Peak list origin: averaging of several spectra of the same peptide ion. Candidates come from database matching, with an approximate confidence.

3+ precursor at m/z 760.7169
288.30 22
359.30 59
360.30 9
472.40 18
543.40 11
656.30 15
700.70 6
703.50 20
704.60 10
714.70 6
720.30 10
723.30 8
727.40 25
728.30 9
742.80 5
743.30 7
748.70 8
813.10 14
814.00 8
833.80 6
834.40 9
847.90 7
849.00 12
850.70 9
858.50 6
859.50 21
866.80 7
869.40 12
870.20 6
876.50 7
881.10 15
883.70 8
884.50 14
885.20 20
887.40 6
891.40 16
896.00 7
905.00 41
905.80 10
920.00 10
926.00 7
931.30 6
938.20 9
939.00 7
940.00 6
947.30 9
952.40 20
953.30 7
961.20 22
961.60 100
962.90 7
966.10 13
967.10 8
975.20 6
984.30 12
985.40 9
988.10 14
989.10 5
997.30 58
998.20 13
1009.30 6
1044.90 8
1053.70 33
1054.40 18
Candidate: IDDVAAAAGTVGYELMC[+57.0215]ALALR
Confidence: firm, 99%
Modified residues: carbamidomethylation on C17
Bonds covered: 9 of 21
Protein's organism: Escherichia coli
Ions assigned: 288.30: y2+, 359.30: y3+, 360.30: y3+ isotope, 472.40: y4+, 543.40: y5+, 656.30: b7+, 703.50: y6+, 704.60: y6+ isotope, 727.40: b8+, 728.30: b8+ isotope, 813.10: y15++, 834.40: y7+, 869.40: b17++, 896.00: b18-H2O++, 905.00: b18++, 961.60: b19++, 988.10: b20-H2O++, 997.30: b20++, 1053.70: b21++

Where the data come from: Source species: Escherichia coli. MS/MS fragmentation: CID. Fragment m/z values are accurate only to about 0.5.